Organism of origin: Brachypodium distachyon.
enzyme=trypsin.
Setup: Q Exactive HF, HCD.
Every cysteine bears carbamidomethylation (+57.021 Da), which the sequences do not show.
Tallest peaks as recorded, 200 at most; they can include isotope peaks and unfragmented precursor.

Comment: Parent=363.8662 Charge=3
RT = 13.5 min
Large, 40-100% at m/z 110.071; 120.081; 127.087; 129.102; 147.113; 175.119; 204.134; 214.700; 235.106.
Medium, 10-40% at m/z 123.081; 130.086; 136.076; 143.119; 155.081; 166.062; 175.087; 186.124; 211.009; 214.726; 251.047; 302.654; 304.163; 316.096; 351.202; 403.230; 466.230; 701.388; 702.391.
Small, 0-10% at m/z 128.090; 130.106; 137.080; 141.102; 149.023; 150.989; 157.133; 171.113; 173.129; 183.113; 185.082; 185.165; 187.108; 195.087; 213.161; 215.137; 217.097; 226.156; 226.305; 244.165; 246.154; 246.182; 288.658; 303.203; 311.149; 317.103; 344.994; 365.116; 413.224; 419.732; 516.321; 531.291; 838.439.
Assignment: GPPHGIQVER
Assignment confidence: 99%
Molecular formula: C47H76N16O14; Share of listed intensity explained: 24%; Bond coverage: 7 of 9; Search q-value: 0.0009; Observed mass: 1088.577 Da; Order taken from the database: G1-P2, G5-I6
Annotation: 110.07 = imm. H, 127.09 = a2, 128.09 = a2 13C, 155.08 = b2, 175.12 = y1, 304.16 = y2, 351.20 = y6^2, 403.23 = y3, 419.73 = y7^2, 531.29 = y4, 701.39 = y6, 702.39 = y6 13C, 838.44 = y7